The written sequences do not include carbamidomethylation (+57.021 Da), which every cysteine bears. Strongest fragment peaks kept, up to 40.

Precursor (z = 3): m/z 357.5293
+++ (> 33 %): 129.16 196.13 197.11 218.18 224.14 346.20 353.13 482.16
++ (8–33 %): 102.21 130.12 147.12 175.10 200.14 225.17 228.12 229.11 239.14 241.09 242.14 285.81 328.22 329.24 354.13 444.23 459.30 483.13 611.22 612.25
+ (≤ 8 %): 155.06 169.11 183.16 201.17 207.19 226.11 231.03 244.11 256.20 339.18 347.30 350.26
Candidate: (pyro)-QLEEEIKAK
How sure: 0.99
Mods: cyclisation to pyroglutamate on the N-terminus; Error: +0.5 ppm; Bonds covered: 4 of 8; Order not shown by the fragments: Q1-E5
Fragment matches: y1-18 (129.16) | y1 (147.12) | a2 (197.11) | y2-18 (200.14) | b2-18 (207.19) | y2 (218.18) | y5-18^2+ (285.81) | y3-18 (328.22) | y3-17 (329.24) | y3 (346.20) | y6-18^2+ (350.26) | y4 (459.30)

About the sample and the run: The sample material stems from Homo sapiens. enzyme=trypsin. Run on Orbitrap Fusion Lumos, fragmented with HCD. Expect fragment mass errors of up to 0.5 m/z.